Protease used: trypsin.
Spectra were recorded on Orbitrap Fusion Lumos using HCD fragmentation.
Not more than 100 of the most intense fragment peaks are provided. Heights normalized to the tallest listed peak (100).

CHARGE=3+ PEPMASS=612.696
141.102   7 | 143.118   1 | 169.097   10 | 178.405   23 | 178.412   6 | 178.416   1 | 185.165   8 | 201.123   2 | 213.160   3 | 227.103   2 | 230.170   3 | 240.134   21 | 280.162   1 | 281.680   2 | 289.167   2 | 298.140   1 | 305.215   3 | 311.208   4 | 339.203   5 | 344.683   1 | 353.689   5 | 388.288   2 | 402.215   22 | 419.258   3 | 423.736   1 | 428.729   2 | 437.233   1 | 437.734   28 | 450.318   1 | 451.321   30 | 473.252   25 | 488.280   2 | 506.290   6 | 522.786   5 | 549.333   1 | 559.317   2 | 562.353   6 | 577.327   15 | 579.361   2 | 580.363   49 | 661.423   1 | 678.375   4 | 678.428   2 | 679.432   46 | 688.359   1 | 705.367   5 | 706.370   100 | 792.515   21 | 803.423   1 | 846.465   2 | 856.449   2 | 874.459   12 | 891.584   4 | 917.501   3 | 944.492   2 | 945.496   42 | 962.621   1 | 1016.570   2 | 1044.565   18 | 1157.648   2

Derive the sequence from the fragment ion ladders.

The 3+ precursor ion, m/z 612.696, has neutral mass 1835.066 Da.

From a start of water plus a proton (19.018), the y ions read from the C-terminal end:
y1 451.321: +432.303 = K(+304.21)
y2 580.363: +129.042 = E
y3 679.432: +99.069 = V
y4 792.515: +113.083 = L/I
y5 891.584: +99.069 = V
y6 962.621: +71.037 = A
End of the y ladder to MH+: 873.45 = a gap that this step does not resolve

b ions, from the N-terminus, starting at a proton (1.007):
b1 419.258: +418.251 = N with the terminal +304.21
b2 506.290: +87.032 = S
b3 577.327: +71.037 = A
b4 706.370: +129.043 = E
b5 803.423: +97.053 = P
b6 874.459: +71.036 = A
b7 945.496: +71.037 = A
b8 1044.565: +99.069 = V
b9 1157.648: +113.083 = L/I
Mass difference, last b ion to MH+ minus H2O: 660.41 = a gap that this step does not resolve

Peptide match [TMTpro]-NSAEPAAVIVEK[TMTpro]; calc. mass 1835.065 Da. The masses do not tell L from I, so that choice is not read from the ladders.

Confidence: very high
Annotation: 141.102 -> internal PA-CO, 169.097 -> internal PA, 185.165 -> internal VI-CO, 213.160 -> internal VI, 227.103 -> internal EP, 240.134 -> internal PAA, 281.680 -> y2-H2O 2+, 298.140 -> internal AEP, 305.215 -> whole tag, 339.203 -> internal PAAV, 419.258 -> b1, 451.321 -> y1, 488.280 -> b2-H2O, 506.290 -> b2, 549.333 -> a3, 559.317 -> b3-H2O, 562.353 -> y2-H2O, 577.327 -> b3, 580.363 -> y2, 661.423 -> y3-H2O, 678.375 -> a4, 679.432 -> y3, 688.359 -> b4-H2O, 706.370 -> b4, 792.515 -> y4, 803.423 -> b5, 846.465 -> a6, 856.449 -> b6-H2O, 874.459 -> b6, 891.584 -> y5, 917.501 -> a7, 945.496 -> b7, 962.621 -> y6, 1016.570 -> a8, 1044.565 -> b8, 1157.648 -> b9